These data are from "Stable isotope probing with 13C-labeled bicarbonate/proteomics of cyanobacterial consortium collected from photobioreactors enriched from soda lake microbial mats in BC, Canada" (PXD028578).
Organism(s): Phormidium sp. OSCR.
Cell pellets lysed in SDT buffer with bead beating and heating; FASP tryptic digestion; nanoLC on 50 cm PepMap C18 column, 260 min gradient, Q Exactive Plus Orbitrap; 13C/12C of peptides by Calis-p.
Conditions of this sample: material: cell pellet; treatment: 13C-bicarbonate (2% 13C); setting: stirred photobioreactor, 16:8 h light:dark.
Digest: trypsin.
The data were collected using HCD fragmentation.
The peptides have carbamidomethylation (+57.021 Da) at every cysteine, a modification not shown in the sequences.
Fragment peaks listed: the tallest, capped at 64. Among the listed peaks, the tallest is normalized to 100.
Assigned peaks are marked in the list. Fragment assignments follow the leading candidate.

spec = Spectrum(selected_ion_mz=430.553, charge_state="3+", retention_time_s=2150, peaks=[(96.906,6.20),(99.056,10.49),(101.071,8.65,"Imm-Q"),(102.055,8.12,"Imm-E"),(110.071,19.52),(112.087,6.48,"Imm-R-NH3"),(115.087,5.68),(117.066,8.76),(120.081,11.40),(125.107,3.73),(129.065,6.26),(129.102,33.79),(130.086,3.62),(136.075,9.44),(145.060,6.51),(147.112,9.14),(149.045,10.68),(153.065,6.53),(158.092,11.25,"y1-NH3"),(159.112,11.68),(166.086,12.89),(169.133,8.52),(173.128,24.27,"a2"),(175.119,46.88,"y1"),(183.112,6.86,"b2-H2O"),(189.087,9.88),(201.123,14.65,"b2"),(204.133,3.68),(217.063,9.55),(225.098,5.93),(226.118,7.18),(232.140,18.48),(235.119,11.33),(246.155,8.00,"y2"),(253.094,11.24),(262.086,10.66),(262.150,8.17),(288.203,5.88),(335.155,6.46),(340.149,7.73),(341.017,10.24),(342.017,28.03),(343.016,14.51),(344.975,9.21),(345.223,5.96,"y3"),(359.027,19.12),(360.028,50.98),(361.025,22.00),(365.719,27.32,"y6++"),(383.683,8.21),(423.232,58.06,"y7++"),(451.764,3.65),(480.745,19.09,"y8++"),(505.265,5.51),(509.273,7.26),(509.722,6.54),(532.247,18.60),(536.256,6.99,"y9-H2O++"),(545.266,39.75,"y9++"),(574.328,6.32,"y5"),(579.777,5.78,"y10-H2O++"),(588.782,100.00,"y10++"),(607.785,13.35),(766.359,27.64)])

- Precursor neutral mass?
  Multiplying (m/z − 1.00728) by 3 gives a neutral mass of 1288.637 Da.

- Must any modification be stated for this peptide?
  No.

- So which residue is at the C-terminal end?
  It is arginine (R).

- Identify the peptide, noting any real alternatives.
  LSEDDRQTVAR (0.99)

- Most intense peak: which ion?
  The m/z 588.782 peak is y10++, meaning the last 10 residues (SEDDRQTVAR), charge 2+.

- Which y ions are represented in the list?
  y1, y2, y3, y5, y6, y7, y8, y9 and y10.

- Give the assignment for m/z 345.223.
  m/z 345.223 is identified as y3, representing the last 3 residues (VAR), charge 1+.

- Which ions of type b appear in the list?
  b2.